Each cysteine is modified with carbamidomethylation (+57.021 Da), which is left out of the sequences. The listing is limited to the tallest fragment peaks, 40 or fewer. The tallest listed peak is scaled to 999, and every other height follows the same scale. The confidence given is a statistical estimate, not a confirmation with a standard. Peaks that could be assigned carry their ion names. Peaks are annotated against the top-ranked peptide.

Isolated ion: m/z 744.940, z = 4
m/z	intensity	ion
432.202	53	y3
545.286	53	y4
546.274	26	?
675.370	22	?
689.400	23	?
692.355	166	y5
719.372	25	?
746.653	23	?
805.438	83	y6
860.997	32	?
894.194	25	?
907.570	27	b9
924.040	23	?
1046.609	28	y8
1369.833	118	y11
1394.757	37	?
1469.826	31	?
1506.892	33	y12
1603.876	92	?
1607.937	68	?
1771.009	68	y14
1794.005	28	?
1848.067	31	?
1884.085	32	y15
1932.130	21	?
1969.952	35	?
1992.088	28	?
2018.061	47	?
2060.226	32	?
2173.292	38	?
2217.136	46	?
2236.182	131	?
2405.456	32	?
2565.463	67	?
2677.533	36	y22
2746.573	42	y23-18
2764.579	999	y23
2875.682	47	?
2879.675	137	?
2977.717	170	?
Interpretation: VLSIARPGLWLYTHPLIKLLFLPCR
Estimated probability: 0.99
Modifications: only the fixed ones
Calculated monoisotopic mass: 2975.7299 Da

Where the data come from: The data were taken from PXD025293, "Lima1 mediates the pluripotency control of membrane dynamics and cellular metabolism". In terms of species, the sample is from Mus musculus. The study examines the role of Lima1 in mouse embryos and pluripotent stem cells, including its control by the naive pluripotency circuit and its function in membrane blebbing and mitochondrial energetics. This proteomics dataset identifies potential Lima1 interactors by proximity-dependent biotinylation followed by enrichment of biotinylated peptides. Recorded for this sample: treatment: proximity-dependent biotinylation of Lima1 interactors; extract: anti-biotin antibody enrichment of biotinylated peptides. Proteolytic enzyme: trypsin. MS used: timsTOF Pro. Note that fragments of known charge are reported as if singly charged.